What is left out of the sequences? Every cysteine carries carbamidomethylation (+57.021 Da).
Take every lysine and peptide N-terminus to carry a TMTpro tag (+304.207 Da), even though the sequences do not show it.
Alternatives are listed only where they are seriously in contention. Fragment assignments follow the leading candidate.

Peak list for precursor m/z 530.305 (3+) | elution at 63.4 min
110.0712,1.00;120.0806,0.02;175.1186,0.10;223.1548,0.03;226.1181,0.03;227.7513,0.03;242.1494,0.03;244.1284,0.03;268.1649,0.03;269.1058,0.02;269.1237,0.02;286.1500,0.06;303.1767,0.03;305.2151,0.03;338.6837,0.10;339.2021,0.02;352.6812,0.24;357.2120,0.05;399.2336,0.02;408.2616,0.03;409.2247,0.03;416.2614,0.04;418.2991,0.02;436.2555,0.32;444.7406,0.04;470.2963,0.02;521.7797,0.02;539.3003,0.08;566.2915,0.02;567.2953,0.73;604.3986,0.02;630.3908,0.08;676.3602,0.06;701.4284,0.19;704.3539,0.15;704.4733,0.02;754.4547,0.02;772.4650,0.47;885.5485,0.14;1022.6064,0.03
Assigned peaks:
y1: 175.1186
y2: 303.1767
y3: 416.2614
y5: 630.3908
y6: 701.4284
y7: 772.4650
y8: 885.5485
y9: 1022.6064
b1: 436.2555
b2: 567.2953
b3: 704.3539
b3(2+): 352.6812
b4(2+): 409.2247
b5(2+): 444.7406
y2-NH3: 286.1500
y3-NH3: 399.2336
y7-H2O: 754.4547
b7-H2O(2+): 521.7797
a1: 408.2616
a2: 539.3003
a3: 676.3602
AAT-H2O internal: 226.1181
IQ internal: 242.1494
AAT internal: 244.1284
MH internal: 269.1058
IAAT internal: 357.2120
imm. H: 110.0712
tag ion: 305.2151
Plausible peptides:
#1 MMHIAATLIQR, near certain, 99%
Modified residues: only the fixed ones
Monoisotopic mass: 1587.8914 Da
Share of listed intensity explained: 92%
Bonds covered: 9 of 10
Organism: Homo sapiens
Order taken from the database: T7-L8

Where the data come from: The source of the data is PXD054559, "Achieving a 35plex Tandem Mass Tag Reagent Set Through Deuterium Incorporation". Species of origin: Homo sapiens. Sample details: material: cells. Proteins were cut into peptides with trypsin. MS2 fragmentation method: HCD.